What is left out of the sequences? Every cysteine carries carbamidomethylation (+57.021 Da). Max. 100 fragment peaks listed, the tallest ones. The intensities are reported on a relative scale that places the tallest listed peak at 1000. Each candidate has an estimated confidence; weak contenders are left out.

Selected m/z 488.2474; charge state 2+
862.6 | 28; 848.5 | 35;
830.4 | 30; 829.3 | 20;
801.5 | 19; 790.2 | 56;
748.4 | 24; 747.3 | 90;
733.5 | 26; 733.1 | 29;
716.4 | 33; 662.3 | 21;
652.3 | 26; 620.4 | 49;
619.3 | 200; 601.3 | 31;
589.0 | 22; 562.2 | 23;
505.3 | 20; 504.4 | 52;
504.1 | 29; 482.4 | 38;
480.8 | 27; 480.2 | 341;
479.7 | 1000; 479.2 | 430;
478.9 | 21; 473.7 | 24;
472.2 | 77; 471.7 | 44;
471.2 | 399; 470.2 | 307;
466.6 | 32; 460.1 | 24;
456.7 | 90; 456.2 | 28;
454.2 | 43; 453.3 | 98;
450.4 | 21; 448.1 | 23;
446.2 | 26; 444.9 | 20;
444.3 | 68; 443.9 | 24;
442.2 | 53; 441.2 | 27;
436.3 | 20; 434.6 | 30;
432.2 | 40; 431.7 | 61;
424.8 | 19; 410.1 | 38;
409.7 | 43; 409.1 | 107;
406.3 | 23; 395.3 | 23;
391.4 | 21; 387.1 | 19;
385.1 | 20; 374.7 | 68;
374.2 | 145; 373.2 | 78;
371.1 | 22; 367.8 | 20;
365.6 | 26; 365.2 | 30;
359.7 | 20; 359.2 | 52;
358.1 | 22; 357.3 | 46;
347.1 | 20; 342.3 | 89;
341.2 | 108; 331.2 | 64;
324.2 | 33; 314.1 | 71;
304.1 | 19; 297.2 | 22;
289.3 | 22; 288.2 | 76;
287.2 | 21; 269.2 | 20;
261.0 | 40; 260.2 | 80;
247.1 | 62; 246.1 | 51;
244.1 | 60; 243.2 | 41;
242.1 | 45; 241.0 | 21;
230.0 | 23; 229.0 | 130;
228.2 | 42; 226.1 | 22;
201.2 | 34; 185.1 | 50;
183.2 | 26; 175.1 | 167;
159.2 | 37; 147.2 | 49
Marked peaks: 175.1 -> y1, 359.2 -> y3, 601.3 -> y5, 504.1 -> b4, 341.2 -> y3-H2O, 229.0 -> b2-NH3 or y2-NH3, 479.2 -> prec-H2O(2+)
Likeliest peptide: NMEELLAR
Confidence: 60%
Could also be: n/a

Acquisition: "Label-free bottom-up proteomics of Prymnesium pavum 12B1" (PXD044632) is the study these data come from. The specimen is from Prymnesium parvum. Enzymatic digestion was performed using trypsin. Fragment spectra were generated by CID and measured on Orbitrap Fusion. Fragments were measured at unit resolution, so match them within 0.5 m/z.